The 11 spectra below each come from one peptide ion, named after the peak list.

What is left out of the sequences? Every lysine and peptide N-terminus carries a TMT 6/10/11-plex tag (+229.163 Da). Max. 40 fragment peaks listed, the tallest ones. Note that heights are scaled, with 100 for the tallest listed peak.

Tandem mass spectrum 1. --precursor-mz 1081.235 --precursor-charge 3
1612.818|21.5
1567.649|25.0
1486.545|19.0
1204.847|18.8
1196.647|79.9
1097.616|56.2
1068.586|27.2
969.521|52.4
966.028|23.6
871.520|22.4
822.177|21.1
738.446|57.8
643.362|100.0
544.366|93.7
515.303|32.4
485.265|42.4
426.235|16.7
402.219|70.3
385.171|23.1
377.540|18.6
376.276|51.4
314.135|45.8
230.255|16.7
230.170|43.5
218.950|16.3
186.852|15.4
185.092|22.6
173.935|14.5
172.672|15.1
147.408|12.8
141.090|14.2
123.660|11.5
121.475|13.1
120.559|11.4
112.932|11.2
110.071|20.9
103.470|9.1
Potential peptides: {"GDIQPSAAVQPLSHPSGSGEPEAQQPAK": "90%"}
Theoretical neutral mass: 3240.6781 Da | Matched intensity: 59% | Bonds covered: 10 of 27
Assigned peaks: 110.071 (imm. H) | 185.092 (internal-PS) | 230.170 (cleaved tag) | 376.276 (y1+) | 402.219 (b2+) | 426.235 (internal-IQPS) | 515.303 (b3+) | 544.366 (y3+) | 643.362 (b4+) | 871.520 (y6+) | 969.521 (b8+) | 1068.586 (b9+) | 1097.616 (y8+) | 1196.647 (b10+)

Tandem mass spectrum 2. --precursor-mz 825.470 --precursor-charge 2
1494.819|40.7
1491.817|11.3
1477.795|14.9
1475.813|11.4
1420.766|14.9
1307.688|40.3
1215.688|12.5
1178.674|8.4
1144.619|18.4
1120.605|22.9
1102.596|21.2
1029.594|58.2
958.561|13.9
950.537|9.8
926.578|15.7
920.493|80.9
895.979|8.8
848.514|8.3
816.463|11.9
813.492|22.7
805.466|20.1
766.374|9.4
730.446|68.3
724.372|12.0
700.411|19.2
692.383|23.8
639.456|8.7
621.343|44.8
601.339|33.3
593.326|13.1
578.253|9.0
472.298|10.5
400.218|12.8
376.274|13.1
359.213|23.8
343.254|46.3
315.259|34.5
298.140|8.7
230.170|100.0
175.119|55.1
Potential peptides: {"IYDALDISLIER": "99%"}
Theoretical neutral mass: 1648.9239 Da | Matched intensity: 69% | Bonds covered: 8 of 11 | Protein: Arginine--tRNA ligase, cytoplasmic (RARS1, A0A8C0Q2E6) | Organism: Canis lupus
Assigned peaks: 175.119 (y1+) | 230.170 (cleaved tag) | 315.259 (a1+) | 343.254 (b1+) | 400.218 (y3-NH3+) | 621.343 (b3+) | 692.383 (b4+) | 730.446 (y6+) | 805.466 (b5+) | 816.463 (prec-H2O++) | 920.493 (b6+) | 958.561 (y8+) | 1029.594 (y9+) | 1102.596 (b8-H2O+) | 1120.605 (b8+) | 1144.619 (y10+) | 1215.688 (b9-H2O+) | 1307.688 (y11+) | 1475.813 (b11+)

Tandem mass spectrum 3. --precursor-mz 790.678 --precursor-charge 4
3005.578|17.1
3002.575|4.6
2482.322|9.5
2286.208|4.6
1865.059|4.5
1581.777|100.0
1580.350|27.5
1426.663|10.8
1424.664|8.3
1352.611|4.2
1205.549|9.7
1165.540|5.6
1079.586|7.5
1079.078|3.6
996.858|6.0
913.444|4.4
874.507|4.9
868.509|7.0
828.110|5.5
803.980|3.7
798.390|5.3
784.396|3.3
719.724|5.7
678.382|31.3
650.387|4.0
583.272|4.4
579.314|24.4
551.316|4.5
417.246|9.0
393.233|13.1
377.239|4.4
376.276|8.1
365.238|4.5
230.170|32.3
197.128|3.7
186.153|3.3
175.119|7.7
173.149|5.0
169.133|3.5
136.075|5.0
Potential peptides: {"YWVPVEYEEEEEKKEEK": "99%"}
Theoretical neutral mass: 3158.6835 Da | Matched intensity: 49% | Bonds covered: 9 of 16 | Protein: Protein flightless-1 homolog (FLII, A0A8C0LY67) | Organism: Canis lupus
Assigned peaks: 136.075 (imm. Y) | 230.170 (cleaved tag) | 365.238 (a1+) | 376.276 (y1+) | 393.233 (b1+) | 551.316 (a2+) | 579.314 (b2+) | 650.387 (a3+) | 678.382 (b3+) | 719.724 (y11+++) | 803.980 (y7++) | 828.110 (y14+++) | 868.509 (y8++) | 874.507 (b5+) | 1079.078 (y11++) | 1079.586 (y11++ M+1) | 1580.350 (prec++) | 1865.059 (y9+) | 2286.208 (y12+) | 2482.322 (y14+)

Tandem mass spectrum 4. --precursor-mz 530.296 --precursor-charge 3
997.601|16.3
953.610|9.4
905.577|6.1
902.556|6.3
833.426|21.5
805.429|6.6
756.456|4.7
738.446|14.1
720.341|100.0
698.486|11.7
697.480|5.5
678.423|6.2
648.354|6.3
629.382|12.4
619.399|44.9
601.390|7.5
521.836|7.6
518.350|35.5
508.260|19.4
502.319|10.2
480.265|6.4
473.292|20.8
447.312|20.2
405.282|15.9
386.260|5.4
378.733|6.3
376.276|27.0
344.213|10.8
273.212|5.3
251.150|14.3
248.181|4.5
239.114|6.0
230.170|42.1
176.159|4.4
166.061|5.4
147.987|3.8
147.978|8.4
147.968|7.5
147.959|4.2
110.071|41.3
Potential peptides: {"DYPDIHTAAK": "99%"}
Theoretical neutral mass: 1587.8663 Da | Matched intensity: 68% | Bonds covered: 7 of 9 | Protein: Kinetochore associated 1 (KNTC1, A0A8C0PTK0) | Organism: Canis lupus
Assigned peaks: 110.071 (imm. H) | 230.170 (cleaved tag) | 239.114 (internal-HT) | 251.150 (internal-IH) | 376.276 (y1+) | 378.733 (y5++) | 447.312 (y2+) | 480.265 (a2+) | 508.260 (b2+) | 518.350 (y3+) | 601.390 (y4-H2O+) | 619.399 (y4+) | 720.341 (b4+) | 738.446 (y5-H2O+) | 756.456 (y5+) | 805.429 (a5+) | 833.426 (b5+)

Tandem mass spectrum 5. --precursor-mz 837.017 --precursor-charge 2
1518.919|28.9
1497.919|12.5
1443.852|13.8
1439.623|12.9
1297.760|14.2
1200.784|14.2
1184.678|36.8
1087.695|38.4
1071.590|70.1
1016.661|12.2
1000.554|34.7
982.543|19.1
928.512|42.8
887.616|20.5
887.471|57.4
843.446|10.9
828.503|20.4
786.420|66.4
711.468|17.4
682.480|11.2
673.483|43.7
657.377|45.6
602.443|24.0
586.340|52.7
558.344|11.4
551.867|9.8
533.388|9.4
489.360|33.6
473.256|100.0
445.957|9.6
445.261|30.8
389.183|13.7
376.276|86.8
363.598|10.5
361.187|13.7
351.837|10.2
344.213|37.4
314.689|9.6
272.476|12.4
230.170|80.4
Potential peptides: {"NELAETLALLK": "99%"}
Theoretical neutral mass: 1672.0177 Da | Matched intensity: 79% | Bonds covered: 10 of 10 | Protein: Remodeling and spacing factor 1 (RSF1, A0A8C0P654) | Organism: Canis lupus
Assigned peaks: 230.170 (cleaved tag) | 344.213 (b1+) | 376.276 (y1+) | 445.261 (a2+) | 473.256 (b2+) | 489.360 (y2+) | 558.344 (a3+) | 586.340 (b3+) | 602.443 (y3+) | 657.377 (b4+) | 673.483 (y4+) | 786.420 (b5+) | 828.503 (prec-NH3++) | 887.471 (b6+) | 887.616 (y6+) | 982.543 (b7-H2O+) | 1000.554 (b7+) | 1016.661 (y7+) | 1071.590 (b8+) | 1087.695 (y8+) | 1184.678 (b9+) | 1200.784 (y9+) | 1297.760 (b10+)

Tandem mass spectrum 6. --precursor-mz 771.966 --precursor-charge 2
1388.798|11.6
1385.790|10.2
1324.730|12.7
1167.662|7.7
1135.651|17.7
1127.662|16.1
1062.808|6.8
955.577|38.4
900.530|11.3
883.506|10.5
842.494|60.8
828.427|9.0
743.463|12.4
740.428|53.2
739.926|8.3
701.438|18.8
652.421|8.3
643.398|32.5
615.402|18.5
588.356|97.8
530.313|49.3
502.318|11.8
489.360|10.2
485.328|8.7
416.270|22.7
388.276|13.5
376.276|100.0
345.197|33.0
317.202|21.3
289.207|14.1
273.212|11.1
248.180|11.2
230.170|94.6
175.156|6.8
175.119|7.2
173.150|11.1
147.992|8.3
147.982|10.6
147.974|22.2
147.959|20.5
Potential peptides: {"SVNIQALPDK": "99%"}
Theoretical neutral mass: 1541.9183 Da | Matched intensity: 67% | Bonds covered: 7 of 9
Assigned peaks: 230.170 (cleaved tag) | 289.207 (a1+) | 317.202 (b1+) | 376.276 (y1+) | 388.276 (a2+) | 416.270 (b2+) | 502.318 (a3+) | 530.313 (b3+) | 588.356 (y3+) | 615.402 (a4+) | 643.398 (b4+) | 701.438 (y4+) | 842.494 (b6+) | 883.506 (y6-NH3+) | 900.530 (y6+) | 955.577 (b7+) | 1127.662 (y8+) | 1167.662 (b9+)

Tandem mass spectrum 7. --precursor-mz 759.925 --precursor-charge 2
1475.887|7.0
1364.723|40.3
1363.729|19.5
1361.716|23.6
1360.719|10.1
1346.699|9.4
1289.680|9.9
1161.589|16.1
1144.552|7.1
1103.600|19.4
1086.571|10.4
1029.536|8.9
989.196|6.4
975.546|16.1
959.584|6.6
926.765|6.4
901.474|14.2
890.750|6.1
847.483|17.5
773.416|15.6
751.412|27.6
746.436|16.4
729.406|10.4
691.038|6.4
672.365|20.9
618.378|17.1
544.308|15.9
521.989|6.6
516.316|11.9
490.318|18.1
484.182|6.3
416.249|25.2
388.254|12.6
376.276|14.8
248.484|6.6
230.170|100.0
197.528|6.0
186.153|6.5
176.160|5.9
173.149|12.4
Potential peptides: {"WQQTQQNK": "99%"}
Theoretical neutral mass: 1517.8356 Da | Matched intensity: 64% | Bonds covered: 7 of 7
Assigned peaks: 230.170 (cleaved tag) | 376.276 (y1+) | 388.254 (a1+) | 416.249 (b1+) | 490.318 (y2+) | 516.316 (a2+) | 544.308 (b2+) | 618.378 (y3+) | 672.365 (b3+) | 729.406 (y4-NH3+) | 746.436 (y4+) | 751.412 (prec-NH3++) | 773.416 (b4+) | 847.483 (y5+) | 901.474 (b5+) | 975.546 (y6+) | 1029.536 (b6+) | 1086.571 (y7-NH3+) | 1103.600 (y7+)

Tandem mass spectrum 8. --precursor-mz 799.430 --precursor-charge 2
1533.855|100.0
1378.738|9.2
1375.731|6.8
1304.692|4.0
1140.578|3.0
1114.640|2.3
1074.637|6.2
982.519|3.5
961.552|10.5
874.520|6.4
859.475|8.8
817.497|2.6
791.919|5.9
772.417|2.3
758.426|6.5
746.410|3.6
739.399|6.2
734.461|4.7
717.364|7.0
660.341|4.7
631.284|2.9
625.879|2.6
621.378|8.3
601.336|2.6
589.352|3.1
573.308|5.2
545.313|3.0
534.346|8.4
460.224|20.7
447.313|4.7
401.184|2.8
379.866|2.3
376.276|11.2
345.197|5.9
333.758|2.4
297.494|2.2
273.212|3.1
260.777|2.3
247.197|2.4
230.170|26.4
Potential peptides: {"DDISGM[+15.9949]ISSAK": "99%"}
Theoretical neutral mass: 1596.8435 Da | Matched intensity: 42% | Bonds covered: 10 of 10
Assigned peaks: 230.170 (cleaved tag) | 345.197 (b1+) | 376.276 (y1+) | 447.313 (y2+) | 460.224 (b2+) | 534.346 (y3+) | 545.313 (a3+) | 573.308 (b3+) | 621.378 (y4+) | 660.341 (b4+) | 717.364 (b5+) | 734.461 (y5+) | 817.497 (y6-CH4SO+) | 874.520 (y7-CH4SO+) | 961.552 (y8-CH4SO+) | 1074.637 (y9-CH4SO+)

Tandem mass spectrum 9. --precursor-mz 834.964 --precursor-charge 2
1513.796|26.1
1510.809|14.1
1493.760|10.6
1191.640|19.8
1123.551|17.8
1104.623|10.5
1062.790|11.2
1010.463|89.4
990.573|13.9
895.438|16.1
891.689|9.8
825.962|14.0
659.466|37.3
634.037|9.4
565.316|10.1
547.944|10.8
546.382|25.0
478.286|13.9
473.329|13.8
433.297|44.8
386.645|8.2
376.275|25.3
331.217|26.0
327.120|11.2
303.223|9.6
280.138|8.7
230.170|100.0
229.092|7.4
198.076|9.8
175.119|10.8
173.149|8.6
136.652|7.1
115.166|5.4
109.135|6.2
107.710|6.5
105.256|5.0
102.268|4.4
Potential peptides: {"TFSNSEDLLGK": "99%"}
Theoretical neutral mass: 1667.9136 Da | Matched intensity: 68% | Bonds covered: 9 of 10
Assigned peaks: 230.170 (cleaved tag) | 303.223 (a1+) | 331.217 (b1+) | 376.275 (y1+) | 433.297 (y2+) | 478.286 (b2+) | 546.382 (y3+) | 565.316 (b3+) | 659.466 (y4+) | 825.962 (prec-H2O++) | 895.438 (b6+) | 990.573 (y7+) | 1010.463 (b7+) | 1123.551 (b8+) | 1191.640 (y9+)

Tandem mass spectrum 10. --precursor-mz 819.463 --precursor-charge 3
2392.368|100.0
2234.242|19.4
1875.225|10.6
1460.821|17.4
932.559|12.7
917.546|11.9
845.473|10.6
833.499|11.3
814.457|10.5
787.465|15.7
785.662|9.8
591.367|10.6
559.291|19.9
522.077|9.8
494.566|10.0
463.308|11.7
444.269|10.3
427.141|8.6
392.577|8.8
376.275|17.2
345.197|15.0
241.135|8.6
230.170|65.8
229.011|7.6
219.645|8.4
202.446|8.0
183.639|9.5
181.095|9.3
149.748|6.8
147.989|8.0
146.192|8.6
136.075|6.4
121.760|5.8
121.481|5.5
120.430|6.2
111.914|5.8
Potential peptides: {"DVDNAYM[+15.9949]IKVELQSK": "99%"}
Theoretical neutral mass: 2455.3601 Da | Matched intensity: 38% | Bonds covered: 8 of 14 | Protein: Keratin, type II cytoskeletal 2 epidermal (KRT2, P35908) | Organism: Homo sapiens
Assigned peaks: 136.075 (imm. Y) | 230.170 (cleaved tag) | 345.197 (b1+) | 376.275 (y1+) | 444.269 (b2+) | 463.308 (y2+) | 559.291 (b3+) | 591.367 (y3+) | 833.499 (y5+) | 932.559 (y6+) | 1460.821 (b9-CH4SO+)

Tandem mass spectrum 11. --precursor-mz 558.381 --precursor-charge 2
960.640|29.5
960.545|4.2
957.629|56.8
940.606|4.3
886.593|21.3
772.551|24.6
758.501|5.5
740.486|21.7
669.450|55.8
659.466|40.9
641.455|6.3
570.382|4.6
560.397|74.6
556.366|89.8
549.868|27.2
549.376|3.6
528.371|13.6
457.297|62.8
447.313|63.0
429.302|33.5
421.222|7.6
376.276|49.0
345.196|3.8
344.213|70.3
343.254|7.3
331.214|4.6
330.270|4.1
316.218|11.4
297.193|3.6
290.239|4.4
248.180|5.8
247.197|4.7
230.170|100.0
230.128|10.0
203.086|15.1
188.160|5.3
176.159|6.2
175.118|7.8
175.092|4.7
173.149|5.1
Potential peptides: {"GGIVLAK": "98%"}
Theoretical neutral mass: 1114.7480 Da | Matched intensity: 77% | Bonds covered: 5 of 6 | Protein: MCF.2 cell line derived transforming sequence like (MCF2L, A0A8I3PZ37) | Organism: Canis lupus
Assigned peaks: 230.170 (cleaved tag) | 316.218 (a2+) | 344.213 (b2+) | 376.276 (y1+) | 429.302 (a3+) | 447.313 (y2+) | 457.297 (b3+) | 528.371 (a4+) | 549.376 (prec-H2O++) | 549.868 (prec-NH3++) | 556.366 (b4+) | 560.397 (y3+) | 641.455 (y4-H2O+) | 659.466 (y4+) | 669.450 (b5+) | 740.486 (b6+) | 772.551 (y5+)

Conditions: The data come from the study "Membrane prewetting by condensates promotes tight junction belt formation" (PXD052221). The sample material stems from Canis lupus familiaris. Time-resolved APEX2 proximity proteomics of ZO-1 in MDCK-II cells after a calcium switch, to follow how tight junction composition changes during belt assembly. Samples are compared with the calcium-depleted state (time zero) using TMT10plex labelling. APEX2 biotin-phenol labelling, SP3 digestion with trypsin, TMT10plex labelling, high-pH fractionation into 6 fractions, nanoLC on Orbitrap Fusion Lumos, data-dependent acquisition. Digestion was done with trypsin. Data acquired on Orbitrap Fusion Lumos.